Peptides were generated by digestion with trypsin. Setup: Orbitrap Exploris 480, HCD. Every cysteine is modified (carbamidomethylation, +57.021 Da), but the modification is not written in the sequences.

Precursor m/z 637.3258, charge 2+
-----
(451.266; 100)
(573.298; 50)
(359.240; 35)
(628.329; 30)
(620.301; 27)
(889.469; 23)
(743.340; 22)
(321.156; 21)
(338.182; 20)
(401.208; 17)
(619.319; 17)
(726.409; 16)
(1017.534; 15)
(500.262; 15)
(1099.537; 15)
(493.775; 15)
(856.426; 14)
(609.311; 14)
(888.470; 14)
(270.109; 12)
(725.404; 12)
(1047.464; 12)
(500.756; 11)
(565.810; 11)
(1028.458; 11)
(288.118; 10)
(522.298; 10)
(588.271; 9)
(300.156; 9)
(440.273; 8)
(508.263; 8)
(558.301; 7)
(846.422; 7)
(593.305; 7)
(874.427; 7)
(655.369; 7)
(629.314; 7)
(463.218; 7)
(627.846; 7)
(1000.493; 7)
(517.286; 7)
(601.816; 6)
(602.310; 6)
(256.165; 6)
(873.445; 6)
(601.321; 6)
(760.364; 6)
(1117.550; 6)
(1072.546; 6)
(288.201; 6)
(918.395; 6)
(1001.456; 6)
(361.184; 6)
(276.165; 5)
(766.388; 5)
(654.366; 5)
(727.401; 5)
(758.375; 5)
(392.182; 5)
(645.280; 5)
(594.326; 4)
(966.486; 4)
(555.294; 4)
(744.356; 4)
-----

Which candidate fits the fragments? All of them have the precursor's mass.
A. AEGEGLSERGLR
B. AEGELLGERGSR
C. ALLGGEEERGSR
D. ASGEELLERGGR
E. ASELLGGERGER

E

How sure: 99%
Fragment annotation: 361.184 = y3, 517.286 = y4, 760.364 = y7, 873.445 = y8, 493.775 = y9++, 558.301 = y10++, 601.816 = y11++, 288.118 = b3, 401.208 = b4, 628.329 = b7, 1099.537 = b11, 500.262 = y4-NH3, 743.340 = y7-NH3, 856.426 = y8-NH3, 593.305 = y11-NH3++, 270.109 = b3-H2O